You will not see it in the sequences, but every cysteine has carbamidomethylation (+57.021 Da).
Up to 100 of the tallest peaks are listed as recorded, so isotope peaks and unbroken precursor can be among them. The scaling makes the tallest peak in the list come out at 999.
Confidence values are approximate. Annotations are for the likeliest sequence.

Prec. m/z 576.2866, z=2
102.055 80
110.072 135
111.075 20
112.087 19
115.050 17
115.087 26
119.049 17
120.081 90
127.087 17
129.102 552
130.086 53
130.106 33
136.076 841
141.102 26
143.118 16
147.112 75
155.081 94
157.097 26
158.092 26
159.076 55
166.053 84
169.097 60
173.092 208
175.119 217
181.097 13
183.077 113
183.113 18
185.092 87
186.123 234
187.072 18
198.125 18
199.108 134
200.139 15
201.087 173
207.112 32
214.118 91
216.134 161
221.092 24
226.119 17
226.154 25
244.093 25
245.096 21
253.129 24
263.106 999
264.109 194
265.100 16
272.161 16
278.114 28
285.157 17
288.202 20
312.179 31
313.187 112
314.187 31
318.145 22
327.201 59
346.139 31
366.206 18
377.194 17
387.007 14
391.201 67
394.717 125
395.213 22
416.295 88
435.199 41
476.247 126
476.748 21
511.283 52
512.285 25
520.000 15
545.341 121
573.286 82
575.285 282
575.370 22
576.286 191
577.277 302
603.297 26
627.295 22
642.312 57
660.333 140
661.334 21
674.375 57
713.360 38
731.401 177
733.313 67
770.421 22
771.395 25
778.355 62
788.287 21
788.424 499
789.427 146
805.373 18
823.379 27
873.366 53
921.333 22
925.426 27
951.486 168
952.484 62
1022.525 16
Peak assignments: 147.112 (y1 +K) | 416.295 (y3 +LR) | 545.341 (y4 +E) | 674.375 (y5 +E) | 731.401 (y6 +G) | 366.206 (y6 2+) | 788.424 (y7 +G) | 394.717 (y7 2+) | 951.486 (y8 +Y) | 476.247 (y8 2+) | 1022.525 (y9 +A) | 201.087 (b2 +EA) | 129.102 (y1-H2O) | 130.086 (y1-NH3) | 770.421 (y7-H2O) | 771.395 (y7-NH3) | 183.077 (b2-H2O) | 346.139 (b3-H2O) | 102.055 (a1) | 173.092 (a2) | 576.286 (precursor 2+) | 244.093 (internal-GGE) | 278.114 (internal-YGG) | 112.087 (imm(R-NH3)) | 136.076 (imm(Y)) | 130.106 (y1-H2O M+1) | 476.748 (y8 2+ M+1) | 789.427 (y7 M+1) | 952.484 (y8 M+1)
What it could be:
* EAYGGEELRK - firm
PTMs: none | Elemental formula: C49H78N14O18 | Precursor mass error: -2.8 ppm | Matched intensity: 45% | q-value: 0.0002 | From protein: methionine--tRNA ligase (NCU07451, Q7SF04) | Protein positions: 602-611 | Protein's organism: Neurospora crassa

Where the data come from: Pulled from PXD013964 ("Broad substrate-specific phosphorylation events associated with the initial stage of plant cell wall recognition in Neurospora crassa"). Source species: Neurospora crassa. Recorded for this sample: strain: FGSC 2489; genotype: wild type; medium: Vogel's salts, pre-grown on 2% sucrose; treatment: glucomannodextrins; dose: 2 mM; time: 2 minute. For digestion, trypsin was used. Mass spectrometer used: Q Exactive.